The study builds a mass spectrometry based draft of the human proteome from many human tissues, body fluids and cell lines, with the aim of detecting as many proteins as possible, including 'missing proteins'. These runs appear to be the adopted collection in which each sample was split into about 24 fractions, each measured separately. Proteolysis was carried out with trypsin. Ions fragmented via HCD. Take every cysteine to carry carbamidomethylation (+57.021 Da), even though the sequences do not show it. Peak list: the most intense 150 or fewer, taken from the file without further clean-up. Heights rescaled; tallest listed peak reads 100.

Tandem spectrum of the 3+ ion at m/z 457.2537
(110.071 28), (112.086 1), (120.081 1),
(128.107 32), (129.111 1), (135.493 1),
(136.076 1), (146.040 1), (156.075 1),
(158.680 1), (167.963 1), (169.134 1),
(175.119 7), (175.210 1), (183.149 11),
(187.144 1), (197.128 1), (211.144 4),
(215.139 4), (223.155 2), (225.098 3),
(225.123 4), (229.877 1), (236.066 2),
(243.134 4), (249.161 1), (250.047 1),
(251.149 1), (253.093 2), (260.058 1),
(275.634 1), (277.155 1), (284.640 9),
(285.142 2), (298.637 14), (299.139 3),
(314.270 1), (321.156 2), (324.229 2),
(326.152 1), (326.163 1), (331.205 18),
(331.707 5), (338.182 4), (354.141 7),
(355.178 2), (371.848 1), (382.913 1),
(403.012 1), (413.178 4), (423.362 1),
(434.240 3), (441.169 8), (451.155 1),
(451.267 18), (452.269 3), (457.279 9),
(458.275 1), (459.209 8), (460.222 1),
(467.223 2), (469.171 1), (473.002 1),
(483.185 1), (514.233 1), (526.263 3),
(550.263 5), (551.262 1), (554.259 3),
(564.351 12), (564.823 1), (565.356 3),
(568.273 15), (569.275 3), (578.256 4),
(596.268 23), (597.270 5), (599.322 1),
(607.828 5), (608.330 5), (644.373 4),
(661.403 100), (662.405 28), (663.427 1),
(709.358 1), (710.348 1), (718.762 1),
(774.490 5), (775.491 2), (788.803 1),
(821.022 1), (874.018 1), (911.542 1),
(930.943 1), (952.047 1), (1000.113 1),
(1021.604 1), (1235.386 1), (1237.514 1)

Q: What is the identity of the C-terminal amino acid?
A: Arginine, R.

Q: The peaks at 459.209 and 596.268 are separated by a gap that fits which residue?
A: The gap comes to 137.059. The residue that fits is histidine (H), residue mass 137.059.

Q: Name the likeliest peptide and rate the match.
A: [Acetyl]-LSTDHIPILYR
Match confidence: high, 99%

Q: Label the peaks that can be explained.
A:
* 110.071 = imm H
* 112.086 = imm R-NH3
* 128.107 = a1
* 129.111 = a1 isotope
* 136.076 = imm Y
* 175.119 = y1
* 183.149 = internal IP-CO
* 211.144 = internal IP
* 215.139 = a2
* 223.155 = internal HI-CO
* 225.098 = internal DH-CO
* 225.123 = b2-H2O
* 243.134 = b2
* 249.161 = internal LY-CO
* 251.149 = internal HI
* 253.093 = internal DH
* 277.155 = internal LY
* 298.637 = b5(2+)
* 299.139 = b5(2+) isotope
* 321.156 = y2-NH3
* 324.229 = internal IPI
* 331.205 = y5(2+)
* 331.707 = y5(2+) isotope
* 338.182 = y2
* 354.141 = internal TDH
* 355.178 = b6(2+)
* 434.240 = y3-NH3
* 451.267 = y3
* 452.269 = y3 isotope
* 459.209 = b4
* 467.223 = internal TDHI
* 564.351 = y4
* 565.356 = y4 isotope
* 568.273 = a5
* 569.275 = a5 isotope
* 578.256 = b5-H2O
* 596.268 = b5
* 597.270 = b5 isotope
* 599.322 = y10-NH3(2+)
* 607.828 = y10(2+)
* 608.330 = y10(2+) isotope
* 644.373 = y5-NH3
* 661.403 = y5
* 662.405 = y5 isotope
* 709.358 = b6
* 774.490 = y6
* 775.491 = y6 isotope
* 911.542 = y7

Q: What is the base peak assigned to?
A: m/z 661.403 is due to y5, that is, the last 5 residues (PILYR), charge 1+.

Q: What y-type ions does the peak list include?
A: y1, y2, y3, y4, y5, y6, y7 and y10.

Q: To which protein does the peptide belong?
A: Glutamine--fructose-6-phosphate aminotransferase [isomerizing] 1 (GFPT1, Q06210), residues 217 to 227.